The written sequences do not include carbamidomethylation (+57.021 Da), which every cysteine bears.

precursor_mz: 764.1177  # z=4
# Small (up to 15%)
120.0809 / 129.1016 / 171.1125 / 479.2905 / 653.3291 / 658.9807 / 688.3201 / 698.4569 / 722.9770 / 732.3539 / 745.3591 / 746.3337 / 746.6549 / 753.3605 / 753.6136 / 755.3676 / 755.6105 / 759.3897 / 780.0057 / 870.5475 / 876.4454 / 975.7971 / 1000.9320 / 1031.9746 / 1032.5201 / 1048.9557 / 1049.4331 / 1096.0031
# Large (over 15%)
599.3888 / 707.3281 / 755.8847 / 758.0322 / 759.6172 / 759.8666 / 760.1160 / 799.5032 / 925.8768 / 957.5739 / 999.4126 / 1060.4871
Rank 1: KPVNYSQFDHSDSDDDFVSATVPLNKK (90%)
Modifications: none | Elemental formula: C134H201N35O47 | Explained intensity: 63% | Measured neutral mass: 3052.442 Da
Peaks accounted for:
  599.3888 y5
  698.4569 y6
  799.5032 y7
  870.5475 y8
  957.5739 y9
  479.2905 y9²⁺
  658.9807 y18³⁺
  975.7971 y26³⁺
  925.8768 b16²⁺
  999.4126 b17²⁺
  1048.9557 b18²⁺
  129.1016 y1-H2O
  759.6172 parent-H2O⁴⁺
  759.8666 parent-NH3⁴⁺
  120.0809 imm F
  760.1160 parent-NH3⁴⁺ 13C

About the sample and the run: Precursors were fragmented using HCD. Material: synthetic peptides.